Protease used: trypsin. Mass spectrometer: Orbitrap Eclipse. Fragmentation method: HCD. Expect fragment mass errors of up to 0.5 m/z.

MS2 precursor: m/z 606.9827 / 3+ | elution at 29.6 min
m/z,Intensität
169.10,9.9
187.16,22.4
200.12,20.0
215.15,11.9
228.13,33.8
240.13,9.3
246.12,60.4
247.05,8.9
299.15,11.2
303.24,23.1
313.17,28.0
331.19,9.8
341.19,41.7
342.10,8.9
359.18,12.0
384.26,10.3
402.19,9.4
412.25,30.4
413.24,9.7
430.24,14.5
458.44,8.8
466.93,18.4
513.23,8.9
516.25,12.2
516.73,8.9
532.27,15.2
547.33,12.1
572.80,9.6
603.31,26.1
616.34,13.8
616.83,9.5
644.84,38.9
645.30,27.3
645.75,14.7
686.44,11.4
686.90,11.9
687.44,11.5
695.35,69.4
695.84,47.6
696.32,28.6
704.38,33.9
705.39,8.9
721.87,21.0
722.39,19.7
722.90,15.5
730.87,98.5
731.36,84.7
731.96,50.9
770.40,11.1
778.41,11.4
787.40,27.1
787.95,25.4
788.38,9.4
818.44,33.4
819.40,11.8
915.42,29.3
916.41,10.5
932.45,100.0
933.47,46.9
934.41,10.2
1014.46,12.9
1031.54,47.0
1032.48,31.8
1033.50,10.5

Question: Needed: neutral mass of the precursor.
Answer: 1817.926 Da, from (m/z − 1.00728) × 3.

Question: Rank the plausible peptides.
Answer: STGSPTQETQAPFIAKR, 0.99

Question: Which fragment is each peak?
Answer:
303.24: y2
731.36: y6
1031.54: y9
516.25: y9²⁺
644.84: y11²⁺
695.35: y12²⁺
787.40: y14²⁺
246.12: b3
616.34: y5-H2O
228.13: b3-H2O
513.23: b6-H2O
430.24: b5 or y11³⁺
1032.48: y9 iso1

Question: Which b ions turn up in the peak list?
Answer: b3.